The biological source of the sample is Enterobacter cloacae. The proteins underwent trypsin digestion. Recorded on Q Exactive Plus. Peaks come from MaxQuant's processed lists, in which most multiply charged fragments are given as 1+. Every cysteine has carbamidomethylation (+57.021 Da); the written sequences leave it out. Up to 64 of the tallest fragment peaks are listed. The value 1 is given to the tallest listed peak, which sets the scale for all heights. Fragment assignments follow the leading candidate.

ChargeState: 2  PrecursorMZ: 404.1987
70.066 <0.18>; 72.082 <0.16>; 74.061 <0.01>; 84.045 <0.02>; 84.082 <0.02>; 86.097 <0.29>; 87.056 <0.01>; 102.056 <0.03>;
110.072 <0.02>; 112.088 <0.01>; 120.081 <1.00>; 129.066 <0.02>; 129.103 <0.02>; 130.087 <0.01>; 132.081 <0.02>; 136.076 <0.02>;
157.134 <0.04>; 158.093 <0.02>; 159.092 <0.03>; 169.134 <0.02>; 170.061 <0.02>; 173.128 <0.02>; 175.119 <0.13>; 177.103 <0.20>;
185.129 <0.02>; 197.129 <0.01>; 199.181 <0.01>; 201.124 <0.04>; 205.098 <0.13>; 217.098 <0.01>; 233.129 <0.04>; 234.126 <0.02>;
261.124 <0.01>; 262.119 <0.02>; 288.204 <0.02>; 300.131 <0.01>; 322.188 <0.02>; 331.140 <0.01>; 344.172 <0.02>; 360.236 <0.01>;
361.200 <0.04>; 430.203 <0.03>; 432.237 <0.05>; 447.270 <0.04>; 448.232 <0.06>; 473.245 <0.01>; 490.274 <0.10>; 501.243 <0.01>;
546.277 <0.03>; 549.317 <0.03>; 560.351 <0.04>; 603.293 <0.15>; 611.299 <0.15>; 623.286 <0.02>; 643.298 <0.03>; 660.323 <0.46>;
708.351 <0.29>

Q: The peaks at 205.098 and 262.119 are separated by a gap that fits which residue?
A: That is a gap of 57.021, so it matches glycine (G) (residue mass 57.021).

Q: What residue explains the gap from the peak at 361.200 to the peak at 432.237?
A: Delta = 71.037; match: alanine (A) (residue mass 71.037).

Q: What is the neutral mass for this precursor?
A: Mass (neutral) 806.383 Da, computed as (m/z − 1.00728) × 2.

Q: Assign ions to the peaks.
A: y1 175.119, y2 361.200, y3 432.237, y4 546.277, y6 660.323, b2 205.098, b3 262.119, y1-17 158.093, y2-17 344.172, y6-17 643.298, a2 177.103, a3 234.126, internal GGNA 300.131, N immonium 87.056, R-17 immonium 112.088, F immonium 120.081, W immonium 159.092

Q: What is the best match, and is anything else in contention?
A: FGGNAWR
Confidence: 99%
Other candidates: -

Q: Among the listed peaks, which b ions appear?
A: b2 and b3.

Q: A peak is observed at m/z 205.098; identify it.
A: m/z 205.098 represents b2, namely the first 2 residues (FG), charge 1+.

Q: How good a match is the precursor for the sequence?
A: The expected m/z is 404.1985, making the error +0.6 ppm.

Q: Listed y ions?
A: y1, y2, y3, y4 and y6.